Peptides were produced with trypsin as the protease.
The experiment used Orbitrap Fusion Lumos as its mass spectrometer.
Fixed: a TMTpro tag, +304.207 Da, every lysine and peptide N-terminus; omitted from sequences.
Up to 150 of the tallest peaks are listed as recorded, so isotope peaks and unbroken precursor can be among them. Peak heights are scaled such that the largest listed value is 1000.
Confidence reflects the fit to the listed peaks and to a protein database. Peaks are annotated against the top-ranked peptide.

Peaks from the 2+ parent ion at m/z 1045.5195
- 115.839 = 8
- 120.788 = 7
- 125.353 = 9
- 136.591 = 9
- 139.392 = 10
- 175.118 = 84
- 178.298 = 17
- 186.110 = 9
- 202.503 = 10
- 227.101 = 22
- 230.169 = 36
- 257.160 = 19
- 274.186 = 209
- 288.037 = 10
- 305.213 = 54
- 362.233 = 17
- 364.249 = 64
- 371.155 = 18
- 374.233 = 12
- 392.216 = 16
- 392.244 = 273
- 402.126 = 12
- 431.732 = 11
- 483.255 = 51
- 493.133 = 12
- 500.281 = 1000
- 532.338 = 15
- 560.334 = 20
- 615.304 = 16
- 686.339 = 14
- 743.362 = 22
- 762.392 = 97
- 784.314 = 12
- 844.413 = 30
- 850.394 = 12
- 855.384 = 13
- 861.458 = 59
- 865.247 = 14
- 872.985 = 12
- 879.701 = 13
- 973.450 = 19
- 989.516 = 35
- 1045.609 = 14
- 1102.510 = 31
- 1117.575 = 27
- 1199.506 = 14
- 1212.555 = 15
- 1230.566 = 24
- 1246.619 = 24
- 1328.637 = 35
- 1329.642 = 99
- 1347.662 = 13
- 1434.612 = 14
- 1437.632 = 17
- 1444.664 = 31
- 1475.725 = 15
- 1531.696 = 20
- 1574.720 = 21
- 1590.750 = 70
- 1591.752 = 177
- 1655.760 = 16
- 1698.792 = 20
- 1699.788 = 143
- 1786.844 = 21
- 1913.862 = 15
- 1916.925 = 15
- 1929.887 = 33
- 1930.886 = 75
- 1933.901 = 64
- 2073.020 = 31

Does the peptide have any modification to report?
No, none to report.

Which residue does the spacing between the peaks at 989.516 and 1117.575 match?
The observed gap, 128.059, agrees with the residue mass of glutamine (Q), 128.059.

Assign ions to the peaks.
175.12 [y1] | 274.19 [y2] | 500.28 [y4] | 615.30 [y5] | 686.34 [y6] | 743.36 [y7] | 844.41 [y8] | 973.45 [y9] | 1328.64 [y12] | 1698.79 [y16] | 392.24 [b1] | 560.33 [b3] | 762.39 [b5] | 861.46 [b6] | 989.52 [b7] | 1117.58 [b8] | 1246.62 [b9] | 1347.66 [b10] | 1475.73 [b12] | 1590.75 [b13] | 257.16 [y2-NH3] | 483.26 [y4-NH3] | 1329.64 [b10-H2O] | 364.25 [a1] | 532.34 [a3] | 227.10 [internal PE] | 371.16 [internal PASD] | 305.21 [cleaved tag]

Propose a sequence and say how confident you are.
- SPASDVQQETGADPEVR - very strong, 99%